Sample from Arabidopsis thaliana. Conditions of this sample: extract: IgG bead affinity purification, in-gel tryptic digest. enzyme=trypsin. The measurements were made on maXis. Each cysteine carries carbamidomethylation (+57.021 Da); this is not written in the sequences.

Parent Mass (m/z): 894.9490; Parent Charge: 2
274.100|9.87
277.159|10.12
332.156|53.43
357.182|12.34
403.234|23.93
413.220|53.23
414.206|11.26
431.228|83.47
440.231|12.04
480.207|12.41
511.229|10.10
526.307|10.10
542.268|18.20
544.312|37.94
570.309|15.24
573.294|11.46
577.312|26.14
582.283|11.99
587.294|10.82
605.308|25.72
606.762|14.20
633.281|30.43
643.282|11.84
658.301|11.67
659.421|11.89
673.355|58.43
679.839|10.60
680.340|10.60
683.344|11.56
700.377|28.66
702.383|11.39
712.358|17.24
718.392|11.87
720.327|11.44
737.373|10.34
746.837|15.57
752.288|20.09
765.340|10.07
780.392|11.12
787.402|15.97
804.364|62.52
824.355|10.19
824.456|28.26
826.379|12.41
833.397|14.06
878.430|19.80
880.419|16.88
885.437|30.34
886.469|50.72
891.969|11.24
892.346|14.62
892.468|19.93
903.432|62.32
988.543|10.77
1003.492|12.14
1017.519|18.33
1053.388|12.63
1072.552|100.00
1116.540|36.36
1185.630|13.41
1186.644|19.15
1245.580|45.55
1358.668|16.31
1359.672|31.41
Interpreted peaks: {"431.228": "b4", "804.364": "y6", "903.432": "y7", "673.355": "b6", "332.156": "b3", "413.220": "y3", "886.469": "b8", "1245.580": "y10", "544.312": "b5", "1116.540": "y9", "403.234": "a4", "542.268": "y4", "1358.668": "y11", "787.402": "b7", "679.839": "y11²⁺", "680.340": "y11²⁺ M+1", "526.307": "b5-H2O"}
Peptide call: (+26.02)-FGTVLENVVFDEHTR
Estimated confidence: good, 90%
Competing matches: n/a
Modified residues: an acetaldehyde adduct on the N-terminus
Calculated monoisotopic mass: 1787.8842 Da
Error: -0.4 ppm
Matched intensity: 44%
Bond coverage: 9 of 14
Precursor neutral mass: 1787.883 Da
Order taken from the database: F1-T3, F10-D11, H13-R15